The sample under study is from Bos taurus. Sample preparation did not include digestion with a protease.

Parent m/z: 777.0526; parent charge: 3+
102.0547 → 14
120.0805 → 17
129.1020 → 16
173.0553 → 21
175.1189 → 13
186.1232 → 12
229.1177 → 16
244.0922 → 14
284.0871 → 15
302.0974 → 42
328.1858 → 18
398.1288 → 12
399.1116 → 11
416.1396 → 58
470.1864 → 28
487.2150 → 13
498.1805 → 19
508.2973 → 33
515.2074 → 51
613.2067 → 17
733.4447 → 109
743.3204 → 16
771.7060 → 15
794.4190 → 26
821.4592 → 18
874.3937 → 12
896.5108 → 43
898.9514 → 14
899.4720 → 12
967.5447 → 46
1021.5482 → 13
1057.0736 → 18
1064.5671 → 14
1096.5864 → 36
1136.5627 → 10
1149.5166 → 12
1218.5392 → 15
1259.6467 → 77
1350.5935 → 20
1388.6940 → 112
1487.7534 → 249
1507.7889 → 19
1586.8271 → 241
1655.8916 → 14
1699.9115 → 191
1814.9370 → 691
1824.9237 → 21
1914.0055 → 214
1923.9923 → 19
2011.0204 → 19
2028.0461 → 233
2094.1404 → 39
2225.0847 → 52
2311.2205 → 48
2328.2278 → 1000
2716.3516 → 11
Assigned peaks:
  175.1189 y1
  508.2973 y4
  733.4447 y6
  896.5108 y7
  967.5447 y8
  1096.5864 y9
  1259.6467 y10
  1388.6940 y11
  1487.7534 y12
  1586.8271 y13
  1699.9115 y14
  1814.9370 y15
  1914.0055 y16
  2028.0461 y17
  173.0553 b2
  302.0974 b3
  416.1396 b4
  515.2074 b5
  743.3204 b7
  2011.0204 y17-NH3
  284.0871 b3-H2O
  398.1288 b4-H2O
  399.1116 b4-NH3
  498.1805 b5-NH3
  613.2067 b6-NH3
  487.2150 a5
  229.1177 internal DL
  244.0922 internal EN
  328.1858 internal VDL
  102.0547 E immonium
Matches:
1. DGENVDLVVEYEAYPKPVHR [99%]
PTMs: none | Theoretical neutral mass: 2328.1386 Da | Intensity explained: 64% | Bonds covered: 15 of 19 | Measured neutral mass: 2328.136 Da